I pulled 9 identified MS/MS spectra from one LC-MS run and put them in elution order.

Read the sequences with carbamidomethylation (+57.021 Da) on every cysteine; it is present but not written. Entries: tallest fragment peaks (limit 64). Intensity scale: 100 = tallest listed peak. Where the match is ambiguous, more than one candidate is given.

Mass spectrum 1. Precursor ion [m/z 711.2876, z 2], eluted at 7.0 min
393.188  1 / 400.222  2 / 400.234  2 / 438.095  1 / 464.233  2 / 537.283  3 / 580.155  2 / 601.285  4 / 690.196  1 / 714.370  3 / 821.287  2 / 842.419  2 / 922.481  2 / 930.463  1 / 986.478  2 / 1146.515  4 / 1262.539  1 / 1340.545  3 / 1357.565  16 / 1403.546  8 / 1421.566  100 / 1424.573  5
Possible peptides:
#1 CDCGSQLHAAM[Oxidation]R (probable, 90%)
Molecular formula: C53H88N20O20S3
Calculated mass: 1420.5646 Da
Source protein: Riboflavin biosynthesis protein RibBA (ribBA, B2UNE8)
Species: Akkermansia muciniphila
Order not fixed by the main ion series: C1-D2, G4-S5, A10-R12
Ions assigned: y_3 (393.19), y_4 (464.23), y_5-CH4SO (537.28), b_5 (580.16), y_5 (601.29), b_6-H2O (690.20), y_6 (714.37), b_7 (821.29), y_7 (842.42), y_9-CH4SO (922.48), y_9 (986.48), y_10 (1146.52), precursor (1421.57)

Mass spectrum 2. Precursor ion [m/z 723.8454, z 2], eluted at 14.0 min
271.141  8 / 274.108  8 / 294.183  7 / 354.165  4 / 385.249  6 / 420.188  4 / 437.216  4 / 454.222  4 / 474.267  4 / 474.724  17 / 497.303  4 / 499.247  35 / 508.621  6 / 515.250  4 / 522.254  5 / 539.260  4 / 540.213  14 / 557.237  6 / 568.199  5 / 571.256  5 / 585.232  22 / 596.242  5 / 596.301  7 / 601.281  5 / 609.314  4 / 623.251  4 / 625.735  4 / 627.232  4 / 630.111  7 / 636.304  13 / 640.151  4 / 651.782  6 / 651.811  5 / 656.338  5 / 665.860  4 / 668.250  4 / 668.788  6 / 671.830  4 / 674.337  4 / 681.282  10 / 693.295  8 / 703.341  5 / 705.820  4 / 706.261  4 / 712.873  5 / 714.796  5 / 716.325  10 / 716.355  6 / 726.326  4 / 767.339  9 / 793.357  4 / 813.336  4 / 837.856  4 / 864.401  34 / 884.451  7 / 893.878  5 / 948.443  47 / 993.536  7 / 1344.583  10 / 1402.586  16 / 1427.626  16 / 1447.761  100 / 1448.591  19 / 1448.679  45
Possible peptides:
#1 AGEQLPGLM[Oxidation]EETR (probable, 90%)
Molecular formula: C59H99N17O23S
Calculated mass: 1445.6820 Da
Source protein: Mammalian cell entry related domain protein (Amuc_0161, B2ULW1)
Species: Akkermansia muciniphila
Order not fixed by the main ion series: A1-L5, G7-L8, M9-R13
Ions assigned: y_8^2 (474.72), b_5 (499.25), y_9-H2O^2 (522.25), b_6 (596.30), b_7-NH3 (636.30), y_5 (681.28), y_8 (948.44)

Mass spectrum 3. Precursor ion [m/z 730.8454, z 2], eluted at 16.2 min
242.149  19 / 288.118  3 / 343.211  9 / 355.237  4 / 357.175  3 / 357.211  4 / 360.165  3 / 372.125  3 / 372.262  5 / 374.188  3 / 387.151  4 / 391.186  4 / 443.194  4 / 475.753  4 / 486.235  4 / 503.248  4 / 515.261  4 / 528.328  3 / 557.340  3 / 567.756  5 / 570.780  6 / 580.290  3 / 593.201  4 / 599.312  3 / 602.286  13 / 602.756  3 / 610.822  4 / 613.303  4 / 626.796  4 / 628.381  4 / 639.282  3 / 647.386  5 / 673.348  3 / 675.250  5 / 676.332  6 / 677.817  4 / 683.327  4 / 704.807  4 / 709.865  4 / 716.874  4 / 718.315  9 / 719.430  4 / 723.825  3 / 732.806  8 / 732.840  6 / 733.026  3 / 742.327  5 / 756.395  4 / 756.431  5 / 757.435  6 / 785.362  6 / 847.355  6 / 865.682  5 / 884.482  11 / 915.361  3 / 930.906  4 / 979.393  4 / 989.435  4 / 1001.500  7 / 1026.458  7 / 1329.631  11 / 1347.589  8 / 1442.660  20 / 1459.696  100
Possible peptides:
#1 IQLQMEDEMPAR (probable, 90%)
Molecular formula: C60H101N17O21S2
Calculated mass: 1459.6799 Da
Source protein: Miro domain protein (Amuc_1762, B2UMM4)
Species: Akkermansia muciniphila
Order not fixed by the main ion series: Q4-M5, D7-M9, P10-R12
Ions assigned: b_2 (242.15), y_3 (343.21), b_3 (355.24), y_6 (718.32), y_7 (847.36), y_11 (1347.59)

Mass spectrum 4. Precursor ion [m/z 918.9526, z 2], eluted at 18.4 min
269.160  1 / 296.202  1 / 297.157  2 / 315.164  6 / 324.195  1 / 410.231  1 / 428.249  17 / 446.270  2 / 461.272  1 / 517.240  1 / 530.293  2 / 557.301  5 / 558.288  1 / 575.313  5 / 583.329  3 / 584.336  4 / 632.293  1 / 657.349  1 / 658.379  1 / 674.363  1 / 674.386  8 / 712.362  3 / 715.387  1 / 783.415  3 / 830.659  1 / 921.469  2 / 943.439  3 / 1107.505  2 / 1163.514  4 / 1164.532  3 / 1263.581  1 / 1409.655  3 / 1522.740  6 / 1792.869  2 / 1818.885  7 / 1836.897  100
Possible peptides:
#1 NTVLFVGYCAEHTLGR (confident, 99%)
Molecular formula: C81H125N23O24S
Calculated mass: 1835.8989 Da
Source protein: Beta-lactamase domain protein (Amuc_0238, B2UMD2)
Species: Akkermansia muciniphila
Order not fixed by the main ion series: N1-V3, G7-Y8, T13-R16
Ions assigned: b_3-H2O (297.16), b_3 (315.16), b_4 (428.25), y_4 (446.27), internal-TVLF (461.27), b_5-H2O (557.30), b_5-NH3 (558.29), b_5 (575.31), y_5 (583.33), b_6-NH3 (657.35), b_6 (674.39), y_6 (712.36), y_7 (783.42), y_8 (943.44), y_10 (1163.51), y_12 (1409.66), y_13 (1522.74), precursor (1836.90)

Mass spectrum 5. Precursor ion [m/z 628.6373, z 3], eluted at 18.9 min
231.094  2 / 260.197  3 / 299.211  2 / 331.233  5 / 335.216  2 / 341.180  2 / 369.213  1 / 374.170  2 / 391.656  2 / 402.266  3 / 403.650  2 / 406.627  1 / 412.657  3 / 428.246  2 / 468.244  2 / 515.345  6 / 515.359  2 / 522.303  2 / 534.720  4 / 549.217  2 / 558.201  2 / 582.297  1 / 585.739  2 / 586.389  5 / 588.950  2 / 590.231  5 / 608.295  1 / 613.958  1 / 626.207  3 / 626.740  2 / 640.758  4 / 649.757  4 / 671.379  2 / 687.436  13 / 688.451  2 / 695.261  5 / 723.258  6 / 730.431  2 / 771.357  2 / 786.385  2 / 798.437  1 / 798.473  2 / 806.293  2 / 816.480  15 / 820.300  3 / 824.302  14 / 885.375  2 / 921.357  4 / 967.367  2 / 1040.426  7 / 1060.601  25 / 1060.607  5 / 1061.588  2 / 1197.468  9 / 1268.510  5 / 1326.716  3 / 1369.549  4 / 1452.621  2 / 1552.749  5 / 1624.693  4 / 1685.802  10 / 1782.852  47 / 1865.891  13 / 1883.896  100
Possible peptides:
#1 TPDEDHEPFETAIAAIK (confident, 99%)
Molecular formula: C83H126N20O30
Calculated mass: 1882.8949 Da
Source protein: Pyruvate, phosphate dikinase (Amuc_1974, B2UNS1)
Species: Akkermansia muciniphila
Order not fixed by the main ion series: D3-D5, I16-K17
Ions assigned: y_2 (260.20), y_3 (331.23), y_7-H2O^2 (335.22), internal-EPF (374.17), y_4 (402.27), b_7-H2O^2 (403.65), b_7^2 (412.66), y_5 (515.36), b_9^2 (534.72), b_5 (558.20), y_6 (586.39), b_10-H2O^2 (590.23), b_11-H2O^2 (640.76), b_11^2 (649.76), y_7 (687.44), b_6 (695.26), internal-PDEDHE (723.26), y_8-H2O (798.47), b_7-H2O (806.29), y_8 (816.48), b_7 (824.30), b_8 (921.36), y_10 (1060.60), b_10 (1197.47), y_12 (1326.72), b_12 (1369.55), y_14-H2O (1552.75), b_15 (1624.69), y_15 (1685.80), y_16 (1782.85), precursor (1883.90)

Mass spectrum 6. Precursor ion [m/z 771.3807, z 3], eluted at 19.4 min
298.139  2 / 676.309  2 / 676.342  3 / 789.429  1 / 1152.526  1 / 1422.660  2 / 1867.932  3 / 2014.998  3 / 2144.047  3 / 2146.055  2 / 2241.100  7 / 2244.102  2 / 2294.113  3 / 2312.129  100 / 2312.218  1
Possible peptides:
#1 APEFGANTHPETVATLVELCR (probable, 90%)
Molecular formula: C100H158N28O33S
Calculated mass: 2311.1267 Da
Source protein: DUF362 domain-containing protein (Amuc_0961, B2UQQ8)
Species: Akkermansia muciniphila
Order not fixed by the main ion series: G5-V13, V17-R21
Ions assigned: b_3 (298.14), b_13^2 (676.31), y_5 (676.34), y_6 (789.43), b_14 (1422.66), y_17 (1867.93), y_18 (2015.00), y_19 (2144.05), y_20 (2241.10), precursor (2312.13)

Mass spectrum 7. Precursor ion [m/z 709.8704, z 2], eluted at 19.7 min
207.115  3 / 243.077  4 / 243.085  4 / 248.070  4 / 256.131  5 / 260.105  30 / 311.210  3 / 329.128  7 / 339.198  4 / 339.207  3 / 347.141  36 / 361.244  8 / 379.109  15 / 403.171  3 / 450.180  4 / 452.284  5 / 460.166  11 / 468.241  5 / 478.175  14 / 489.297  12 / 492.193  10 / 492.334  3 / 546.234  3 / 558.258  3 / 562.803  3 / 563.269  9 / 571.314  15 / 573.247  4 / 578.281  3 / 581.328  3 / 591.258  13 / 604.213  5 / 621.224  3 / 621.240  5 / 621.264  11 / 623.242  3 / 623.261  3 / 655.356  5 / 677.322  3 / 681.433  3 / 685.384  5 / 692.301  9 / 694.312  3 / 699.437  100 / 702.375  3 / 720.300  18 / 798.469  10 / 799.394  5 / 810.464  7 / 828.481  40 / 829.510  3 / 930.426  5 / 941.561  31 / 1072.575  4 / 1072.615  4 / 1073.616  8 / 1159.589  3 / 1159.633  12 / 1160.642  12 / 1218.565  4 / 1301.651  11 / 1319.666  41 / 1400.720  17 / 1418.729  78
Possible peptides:
#1 VCSMLEPLQITK (confident, 99%)
Molecular formula: C61H107N15O19S2
Calculated mass: 1417.7309 Da
Source protein: Beta-galactosidase (Amuc_1686, B2UM60)
Species: Akkermansia muciniphila
Order not fixed by the main ion series: P7-L8, I10-K12
Ions assigned: internal-CS (248.07), b_2 (260.11), b_3-H2O (329.13), b_3 (347.14), y_3 (361.24), internal-CSM (379.11), a_4 (450.18), internal-PLQI (452.28), b_4-H2O (460.17), internal-EPLQ (468.24), b_4 (478.18), y_4 (489.30), internal-CSML (492.19), a_5 (563.27), y_10-H2O^2 (571.31), b_5-H2O (573.25), b_5 (591.26), y_6-H2O (681.43), y_6 (699.44), b_6 (720.30), y_7-H2O (810.46), y_7 (828.48), b_8 (930.43), y_8 (941.56), y_9 (1072.62), y_10 (1159.63), y_10 isotope (1160.64), y_11-H2O (1301.65), y_11 (1319.67), precursor (1418.73)

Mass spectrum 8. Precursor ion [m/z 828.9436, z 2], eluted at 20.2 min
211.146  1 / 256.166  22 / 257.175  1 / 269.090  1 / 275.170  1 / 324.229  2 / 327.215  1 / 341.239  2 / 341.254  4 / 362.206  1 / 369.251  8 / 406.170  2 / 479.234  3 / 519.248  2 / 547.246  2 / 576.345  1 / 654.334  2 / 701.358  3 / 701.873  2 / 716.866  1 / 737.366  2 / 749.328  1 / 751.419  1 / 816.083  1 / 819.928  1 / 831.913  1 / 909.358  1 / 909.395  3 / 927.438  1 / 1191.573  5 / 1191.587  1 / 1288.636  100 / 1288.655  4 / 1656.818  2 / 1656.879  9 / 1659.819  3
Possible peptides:
#1 ALALPPGMAVCTLSQK (probable, 90%)
Molecular formula: C72H125N19O21S2
Calculated mass: 1655.8739 Da
Source protein: Alanine--glyoxylate transaminase (Amuc_0703, B2UQ05)
Species: Akkermansia muciniphila
Order not fixed by the main ion series: A1-A3, P6-M8, A9-C11, T12-L13, Q15-K16
Ions assigned: internal-LP (211.15), b_3 (256.17), y_2 (275.17), a_4 (341.25), y_3 (362.21), b_4 (369.25), y_5 (576.35), y_13^2 (701.36), b_8 (751.42), precursor-H2O^2 (819.93), y_11 (1191.59), y_12 (1288.64), precursor (1656.88)

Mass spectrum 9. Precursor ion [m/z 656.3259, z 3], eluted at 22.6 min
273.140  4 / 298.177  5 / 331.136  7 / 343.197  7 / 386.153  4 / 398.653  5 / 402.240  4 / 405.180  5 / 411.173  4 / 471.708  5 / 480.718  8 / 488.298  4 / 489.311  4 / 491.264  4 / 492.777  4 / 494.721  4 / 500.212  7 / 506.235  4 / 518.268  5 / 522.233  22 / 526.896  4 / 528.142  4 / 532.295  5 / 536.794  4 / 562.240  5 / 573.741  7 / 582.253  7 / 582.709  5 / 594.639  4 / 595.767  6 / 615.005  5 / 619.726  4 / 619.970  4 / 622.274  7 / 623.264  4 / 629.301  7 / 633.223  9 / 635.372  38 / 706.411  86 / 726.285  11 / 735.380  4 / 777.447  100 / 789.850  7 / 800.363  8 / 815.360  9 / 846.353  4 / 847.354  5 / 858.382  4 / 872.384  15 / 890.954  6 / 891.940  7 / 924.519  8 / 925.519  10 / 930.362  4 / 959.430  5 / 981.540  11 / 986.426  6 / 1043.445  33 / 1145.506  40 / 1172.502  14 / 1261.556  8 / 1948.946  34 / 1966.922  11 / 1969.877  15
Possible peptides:
#1 DALSHYQGNGFAAFDILK (probable, 90%)
Molecular formula: C90H131N23O27
Calculated mass: 1965.9585 Da
Source protein: Tetratricopeptide TPR_2 repeat protein (Amuc_0025, B2UL83)
Species: Akkermansia muciniphila
Order not fixed by the main ion series: D1-A2, L3-Q7, F14-K18
Ions assigned: y_9^2 (491.26), b_5-H2O (506.24), b_10^2 (522.23), b_11^2 (595.77), b_12-H2O^2 (622.27), y_5 (635.37), y_6 (706.41), y_7 (777.45), b_7 (815.36), b_8 (872.38), y_16^2 (890.95), y_8 (924.52), y_9 (981.54), b_9 (986.43), b_10 (1043.45), b_11-H2O (1172.50), b_12 (1261.56)

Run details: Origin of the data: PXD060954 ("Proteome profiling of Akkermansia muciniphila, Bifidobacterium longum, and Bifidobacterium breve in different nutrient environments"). Sample species: Akkermansia muciniphila ATCC BAA-835. The study asks how glycans shape growth and protein expression of Akkermansia muciniphila, Bifidobacterium breve and Bifidobacterium longum in monoculture and pairwise co-culture. Cultures were grown anaerobically for 24 h in BHI base medium alone or with glucose + N-acetylglucosamine, mucin or arabinoxylan, with three biological replicates each, and analysed by label-free proteomics. Conditions of this sample: strain: ATCC BAA-835; treatment: monoculture; medium: BHI base medium; material: cell pellet; time: 24 h. Protease: trypsin. Recorded on timsTOF Pro.